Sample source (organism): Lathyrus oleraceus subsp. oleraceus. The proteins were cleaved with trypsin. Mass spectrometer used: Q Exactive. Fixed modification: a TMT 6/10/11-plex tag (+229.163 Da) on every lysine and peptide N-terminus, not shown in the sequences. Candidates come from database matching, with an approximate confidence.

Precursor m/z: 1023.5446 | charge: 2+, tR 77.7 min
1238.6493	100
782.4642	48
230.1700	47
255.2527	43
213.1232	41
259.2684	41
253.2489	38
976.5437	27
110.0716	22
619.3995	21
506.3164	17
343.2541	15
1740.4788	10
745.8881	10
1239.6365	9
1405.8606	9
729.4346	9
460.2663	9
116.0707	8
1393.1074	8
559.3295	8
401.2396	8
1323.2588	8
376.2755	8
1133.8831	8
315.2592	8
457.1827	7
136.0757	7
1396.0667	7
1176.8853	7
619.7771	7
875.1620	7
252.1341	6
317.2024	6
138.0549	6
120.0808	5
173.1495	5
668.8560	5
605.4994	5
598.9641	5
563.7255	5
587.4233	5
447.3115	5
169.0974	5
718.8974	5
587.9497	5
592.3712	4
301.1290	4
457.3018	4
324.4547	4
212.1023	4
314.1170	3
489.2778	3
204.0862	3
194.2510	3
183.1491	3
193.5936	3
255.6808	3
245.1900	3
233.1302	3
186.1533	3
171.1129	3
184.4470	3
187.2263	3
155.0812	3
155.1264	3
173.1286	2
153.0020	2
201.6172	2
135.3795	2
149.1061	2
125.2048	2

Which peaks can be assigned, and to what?
b8+ at 1238.6493, b4+ at 782.4642, cleaved tag at 230.1700, y2+ at 213.1232, b6+ at 976.5437, H immonium at 110.0716, b3+ at 619.3995, b2+ at 506.3164, b1+ at 343.2541, y1+ at 116.0707, a1+ at 315.2592, HGFD internal at 457.1827, Y immonium at 136.0757, F immonium at 120.0808, PA internal at 169.0974, YH internal at 301.1290

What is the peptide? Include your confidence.
LYLYHGFDPATVNLPP 99%

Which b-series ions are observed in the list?
b1, b2, b3, b4, b6 and b8.